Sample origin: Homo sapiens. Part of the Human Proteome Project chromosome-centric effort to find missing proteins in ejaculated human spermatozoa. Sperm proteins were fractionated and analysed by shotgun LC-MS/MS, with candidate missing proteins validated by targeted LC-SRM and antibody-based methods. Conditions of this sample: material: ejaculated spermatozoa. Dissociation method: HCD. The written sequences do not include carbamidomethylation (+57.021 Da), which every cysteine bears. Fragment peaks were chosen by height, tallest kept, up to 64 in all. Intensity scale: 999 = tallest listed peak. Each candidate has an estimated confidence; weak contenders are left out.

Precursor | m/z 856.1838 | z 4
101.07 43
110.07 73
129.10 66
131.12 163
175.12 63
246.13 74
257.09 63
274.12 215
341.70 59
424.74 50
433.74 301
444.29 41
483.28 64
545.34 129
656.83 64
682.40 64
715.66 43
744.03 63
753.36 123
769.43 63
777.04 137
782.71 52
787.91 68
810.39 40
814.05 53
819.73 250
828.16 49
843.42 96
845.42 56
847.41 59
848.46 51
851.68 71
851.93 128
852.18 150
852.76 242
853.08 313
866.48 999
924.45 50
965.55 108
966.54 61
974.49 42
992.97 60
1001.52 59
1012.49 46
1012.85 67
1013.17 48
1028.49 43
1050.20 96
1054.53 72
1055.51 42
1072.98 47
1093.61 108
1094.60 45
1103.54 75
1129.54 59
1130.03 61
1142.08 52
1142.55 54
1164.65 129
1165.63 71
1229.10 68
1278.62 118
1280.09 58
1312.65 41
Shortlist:
1) LCLDNTRKPVDEYKDCHLAQVPSHTVVAR (confident, 99%)
Mods: only the fixed ones
Mass error: +0.9 ppm
Explained intensity: 73%
Backbone bonds with an ion: 17 of 28
Protein: Serotransferrin (TF, P02787)
Location: 245-273
Order taken from the database: D4-K8, P9-D11, E12-K14, C16-H17, V26-A28
Labelled peaks: 101.07: imm Q, 110.07: imm H, 175.12: y1+, 246.13: a2+, 274.12: b2+, 341.70: y6++, 424.74: y8-H2O++, 433.74: y8++, 444.29: y4+, 483.28: y9++, 545.34: y5+, 656.83: b11++, 682.40: y6+, 715.66: b17+++, 753.36: b18+++, 769.43: y7+, 777.04: b19+++, 787.91: y14++, 819.73: b20+++, 845.42: y15++, 848.46: y8-H2O+, 851.68: parent-H2O++++, 851.93: parent-NH3++++, 852.18: parent-NH3++++ isotope, 852.76: b21+++, 866.48: y8+, 924.45: b15++, 965.55: y9+, 1001.52: b8+, 1012.49: y26+++, 1050.20: y27+++, 1055.51: y18++, 1072.98: b17++, 1093.61: y10+, 1103.54: y28+++, 1129.54: b18++, 1164.65: y11+, 1229.10: b20++, 1278.62: b21++, 1312.65: b11+